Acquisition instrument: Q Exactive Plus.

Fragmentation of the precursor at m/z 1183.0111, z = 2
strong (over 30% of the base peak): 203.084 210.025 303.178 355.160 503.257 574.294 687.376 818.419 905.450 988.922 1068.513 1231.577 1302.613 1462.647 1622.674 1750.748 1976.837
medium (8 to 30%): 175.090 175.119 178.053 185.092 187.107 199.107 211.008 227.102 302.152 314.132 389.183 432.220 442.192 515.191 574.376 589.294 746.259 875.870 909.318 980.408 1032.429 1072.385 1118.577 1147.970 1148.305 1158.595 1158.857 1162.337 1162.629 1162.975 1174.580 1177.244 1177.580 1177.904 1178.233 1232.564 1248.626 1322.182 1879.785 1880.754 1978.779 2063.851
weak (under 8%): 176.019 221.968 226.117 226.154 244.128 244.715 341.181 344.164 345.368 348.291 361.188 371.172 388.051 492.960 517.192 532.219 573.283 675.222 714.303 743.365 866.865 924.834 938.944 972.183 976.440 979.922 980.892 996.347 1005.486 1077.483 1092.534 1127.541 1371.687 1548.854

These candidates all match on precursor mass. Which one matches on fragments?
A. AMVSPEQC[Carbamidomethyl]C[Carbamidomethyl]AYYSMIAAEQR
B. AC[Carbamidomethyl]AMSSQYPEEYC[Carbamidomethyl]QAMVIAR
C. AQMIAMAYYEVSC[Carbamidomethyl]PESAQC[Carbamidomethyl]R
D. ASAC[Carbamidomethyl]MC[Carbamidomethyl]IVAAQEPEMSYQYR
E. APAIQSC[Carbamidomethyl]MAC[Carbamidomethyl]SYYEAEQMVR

Choice A, AMVSPEQC[Carbamidomethyl]C[Carbamidomethyl]AYYSMIAAEQR. b and y ion matches: 23 for A, 1 for B, 1 for C, 2 for D and 1 for E.

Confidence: 99%
Matched peaks:
- 175.090: a2
- 175.119: y1
- 185.092: SP internal
- 187.107: VS internal
- 199.107: PE-CO internal
- 203.084: b2
- 227.102: PE internal
- 302.152: b3
- 303.178: y2
- 314.132: SPE internal
- 355.160: PEQ internal
- 361.188: a4
- 371.172: b4-H2O
- 389.183: b4
- 432.220: y3
- 442.192: SPEQ internal
- 503.257: y4
- 515.191: PEQC[Carbamidomethyl] internal
- 574.294: y5
- 675.222: PEQC[Carbamidomethyl]C[Carbamidomethyl] internal
- 687.376: y6
- 746.259: PEQC[Carbamidomethyl]C[Carbamidomethyl]A internal
- 818.419: y7
- 866.865: y14-H2O++
- 875.870: y14++
- 905.450: y8
- 979.922: y16-H2O++
- 980.408: y16-NH3++
- 988.922: y16++
- 1032.429: y17++
- 1068.513: y9
- 1231.577: y10
- 1232.564: y10 isotope
- 1302.613: y11
- 1462.647: y12
- 1622.674: y13
- 1750.748: y14
- 1879.785: y15
- 1976.837: y16
- 2063.851: y17